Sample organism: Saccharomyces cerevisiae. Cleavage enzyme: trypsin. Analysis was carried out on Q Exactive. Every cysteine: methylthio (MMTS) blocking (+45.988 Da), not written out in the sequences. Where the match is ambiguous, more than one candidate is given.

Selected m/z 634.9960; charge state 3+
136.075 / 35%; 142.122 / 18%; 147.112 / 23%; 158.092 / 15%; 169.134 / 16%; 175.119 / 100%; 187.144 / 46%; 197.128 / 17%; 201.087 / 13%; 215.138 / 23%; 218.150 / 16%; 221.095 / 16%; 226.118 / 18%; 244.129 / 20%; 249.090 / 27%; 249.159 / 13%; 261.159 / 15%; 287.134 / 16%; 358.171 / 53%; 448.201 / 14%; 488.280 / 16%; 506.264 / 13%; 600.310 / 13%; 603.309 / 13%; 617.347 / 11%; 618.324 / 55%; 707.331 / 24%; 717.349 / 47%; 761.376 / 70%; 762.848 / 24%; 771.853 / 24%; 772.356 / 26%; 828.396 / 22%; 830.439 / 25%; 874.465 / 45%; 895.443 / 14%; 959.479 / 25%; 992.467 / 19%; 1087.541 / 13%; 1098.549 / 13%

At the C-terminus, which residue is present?
K (lysine).

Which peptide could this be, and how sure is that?
ITTDKGSLQELNDNNLK
ID confidence: firm
Not ruled out: nothing close

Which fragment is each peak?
{"147.112": "y1", "187.144": "a2", "197.128": "b2-18", "215.138": "b2", "488.280": "y4", "603.309": "y5", "717.349": "y6", "830.439": "y7", "895.443": "y16(2+)", "959.479": "y8", "1087.541": "y9"}

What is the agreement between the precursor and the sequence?
The calculated m/z equals 634.9971; accordingly, the error equals -1.7 ppm.

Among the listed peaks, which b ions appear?
b2.

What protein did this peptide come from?
Exocyst complex component SEC8 (SEC8, P32855), residues 135 to 151.

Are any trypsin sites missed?
Number missed: 1, directly after K5.